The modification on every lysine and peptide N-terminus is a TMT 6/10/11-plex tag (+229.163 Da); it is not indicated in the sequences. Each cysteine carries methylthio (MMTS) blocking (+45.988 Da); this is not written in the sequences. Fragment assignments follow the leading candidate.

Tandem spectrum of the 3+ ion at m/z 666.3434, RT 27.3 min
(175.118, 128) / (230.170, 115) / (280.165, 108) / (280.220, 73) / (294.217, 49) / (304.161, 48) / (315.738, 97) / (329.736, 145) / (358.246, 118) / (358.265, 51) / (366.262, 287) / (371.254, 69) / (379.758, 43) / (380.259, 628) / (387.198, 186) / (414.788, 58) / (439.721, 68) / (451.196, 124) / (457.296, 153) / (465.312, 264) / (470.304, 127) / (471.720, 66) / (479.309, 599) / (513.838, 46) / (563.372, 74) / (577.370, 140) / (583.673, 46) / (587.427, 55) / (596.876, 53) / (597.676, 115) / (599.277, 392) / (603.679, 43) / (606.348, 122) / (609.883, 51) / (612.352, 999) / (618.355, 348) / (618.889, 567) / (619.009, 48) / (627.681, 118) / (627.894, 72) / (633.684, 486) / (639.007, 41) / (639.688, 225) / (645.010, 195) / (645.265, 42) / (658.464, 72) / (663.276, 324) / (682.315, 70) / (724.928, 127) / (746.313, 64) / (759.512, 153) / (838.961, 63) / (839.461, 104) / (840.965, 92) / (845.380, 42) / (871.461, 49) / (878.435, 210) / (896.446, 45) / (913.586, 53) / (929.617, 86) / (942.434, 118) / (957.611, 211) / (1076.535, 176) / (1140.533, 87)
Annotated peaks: 175.118 -> y1 +R; 304.161 -> y2 +E; 451.196 -> y3 +M[+15.9949]; 663.276 -> y5 +PD; 587.427 -> b1 +K; 294.217 -> b1++; 658.464 -> b2 +A; 329.736 -> b2++; 759.512 -> b3 +T; 380.259 -> b3++; 957.611 -> b5 +PT; 479.309 -> b5++; 577.370 -> b7++ +PV; 387.198 -> y3-CH4SO; 599.277 -> y5-CH4SO; 645.265 -> y5-H2O; 746.313 -> y6-H3PO4; 845.380 -> y7-H3PO4; 942.434 -> y8-H3PO4; 471.720 -> y8-H3PO4++; 1140.533 -> y10-H3PO4; 371.254 -> b3-H2O++; 470.304 -> b5-H2O++; 618.889 -> b8-H3PO4++; 724.928 -> b10-H3PO4++; 929.617 -> a5; 633.684 -> p-H3PO4+++; 645.010 -> p-CH4SO+++; 230.170 -> intact tag
Match: KATPTPVT[+79.9663]PDM[+15.9949]ER
Conf.: confident
Chemical formula: C77[13C]8H144N19[15N]2O29PS; Calculated monoisotopic mass: 1996.0106 Da; Share of listed intensity explained: 54%; Bond coverage: 9 of 12; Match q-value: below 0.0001; Source protein: Nebulin (Neb, A0A571BF58); Position in protein: 7229-7241

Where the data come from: Species of origin: Mus musculus. Tissue proteins extracted, trypsin digested, TMT 10-plex labeled and pooled; acetyl-lysine immunoaffinity enrichment, then TiO2 phosphopeptide enrichment of flow-through; 2D nanoLC-MS/MS on Dionex UltiMate 3000 with Orbitrap Fusion Lumos, MS2 quantification. The enzyme used for digestion was trypsin. Source instrument: Orbitrap Fusion Lumos.